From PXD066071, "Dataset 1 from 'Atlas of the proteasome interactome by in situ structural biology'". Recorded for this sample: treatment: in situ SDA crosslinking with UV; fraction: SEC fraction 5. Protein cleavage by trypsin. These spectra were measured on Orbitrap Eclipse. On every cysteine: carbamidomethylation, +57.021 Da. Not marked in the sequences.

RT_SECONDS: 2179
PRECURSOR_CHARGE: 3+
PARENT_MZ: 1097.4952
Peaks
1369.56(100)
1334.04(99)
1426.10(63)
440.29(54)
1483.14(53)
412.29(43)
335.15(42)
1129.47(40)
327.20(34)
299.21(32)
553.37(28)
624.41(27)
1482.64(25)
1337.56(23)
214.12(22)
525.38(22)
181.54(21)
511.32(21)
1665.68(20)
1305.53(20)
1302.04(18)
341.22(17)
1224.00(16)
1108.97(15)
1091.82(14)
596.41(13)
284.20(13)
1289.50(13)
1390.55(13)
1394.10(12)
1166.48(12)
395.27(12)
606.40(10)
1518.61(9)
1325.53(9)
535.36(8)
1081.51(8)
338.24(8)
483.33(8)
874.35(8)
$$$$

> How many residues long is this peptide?
It contains 29 residues.

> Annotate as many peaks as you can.
1369.56 y23²⁺
1334.04 y22²⁺
1426.10 y24²⁺
440.29 b5
1483.14 y25²⁺ 13C
412.29 a5
335.15 y2
1129.47 y9
327.20 b4
299.21 a4
553.37 b6
624.41 b7
1482.64 y25²⁺
1337.56 y23-CH4SO²⁺
214.12 b3
525.38 a6
1665.68 y13
1305.53 y21²⁺
1302.04 y22-CH4SO²⁺
1224.00 y20²⁺
1108.97 y18²⁺
1091.82 prec-NH3³⁺
596.41 a7
284.20 int GLL
1289.50 y10
1390.55 y11
1394.10 y24-CH4SO²⁺
1166.48 y19²⁺
606.40 b7-H2O
1518.61 y12
1325.53 y22-NH3²⁺
535.36 b6-H2O
1081.51 b20²⁺
874.35 y6

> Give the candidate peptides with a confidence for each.
GVGLLIAGYDDM[Oxidation]GPHIFQTCPSANYFDCR 0.98

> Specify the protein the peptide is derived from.
Proteasome subunit alpha type-1 (PSMA1, P25786), residues 129 to 157.

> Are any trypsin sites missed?
Zero missed sites.